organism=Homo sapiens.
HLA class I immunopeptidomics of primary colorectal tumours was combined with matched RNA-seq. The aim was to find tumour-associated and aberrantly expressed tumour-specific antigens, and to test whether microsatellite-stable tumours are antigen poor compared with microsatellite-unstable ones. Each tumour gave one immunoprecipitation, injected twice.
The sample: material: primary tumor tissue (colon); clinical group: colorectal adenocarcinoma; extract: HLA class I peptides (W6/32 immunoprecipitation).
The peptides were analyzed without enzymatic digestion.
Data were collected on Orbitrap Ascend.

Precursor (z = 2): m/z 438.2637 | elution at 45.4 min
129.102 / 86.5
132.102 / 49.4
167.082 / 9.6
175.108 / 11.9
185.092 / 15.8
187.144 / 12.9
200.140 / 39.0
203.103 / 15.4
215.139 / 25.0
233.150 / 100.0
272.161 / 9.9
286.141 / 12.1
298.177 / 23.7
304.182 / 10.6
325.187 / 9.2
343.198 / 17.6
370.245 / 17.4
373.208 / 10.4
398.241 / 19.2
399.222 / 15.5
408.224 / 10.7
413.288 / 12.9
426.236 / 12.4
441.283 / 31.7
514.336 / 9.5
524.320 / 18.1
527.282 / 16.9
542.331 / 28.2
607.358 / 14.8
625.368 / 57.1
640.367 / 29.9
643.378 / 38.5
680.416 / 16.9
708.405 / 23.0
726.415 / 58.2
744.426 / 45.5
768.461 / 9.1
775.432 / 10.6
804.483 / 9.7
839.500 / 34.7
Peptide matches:
1. AKAGITTTL [75%]
2. AKQLTTTI [25%]
Measured neutral mass: 874.513 Da
Interpreted peaks, taking the likeliest candidate:
129.102 / 86.5 [?]
132.102 / 49.4 [y1]
167.082 / 9.6 [?]
175.108 / 11.9 [TT-CO internal]
185.092 / 15.8 [TT-H2O internal]
187.144 / 12.9 [?]
200.140 / 39.0 [b2]
203.103 / 15.4 [TT internal]
215.139 / 25.0 [y2-H2O]
233.150 / 100.0 [y2]
272.161 / 9.9 [GIT internal]
286.141 / 12.1 [?]
298.177 / 23.7 [?]
304.182 / 10.6 [?]
325.187 / 9.2 [?]
343.198 / 17.6 [AGIT internal]
370.245 / 17.4 [KAGI internal]
373.208 / 10.4 [GITT internal]
398.241 / 19.2 [?]
399.222 / 15.5 [?]
408.224 / 10.7 [?]
413.288 / 12.9 [a5]
426.236 / 12.4 [?]
441.283 / 31.7 [b5]
514.336 / 9.5 [a6]
524.320 / 18.1 [b6-H2O]
527.282 / 16.9 [?]
542.331 / 28.2 [b6]
607.358 / 14.8 [?]
625.368 / 57.1 [b7-H2O]
640.367 / 29.9 [?]
643.378 / 38.5 [b7]
680.416 / 16.9 [?]
708.405 / 23.0 [?]
726.415 / 58.2 [b8-H2O]
744.426 / 45.5 [b8]
768.461 / 9.1 [?]
775.432 / 10.6 [?]
804.483 / 9.7 [y8]
839.500 / 34.7 [?]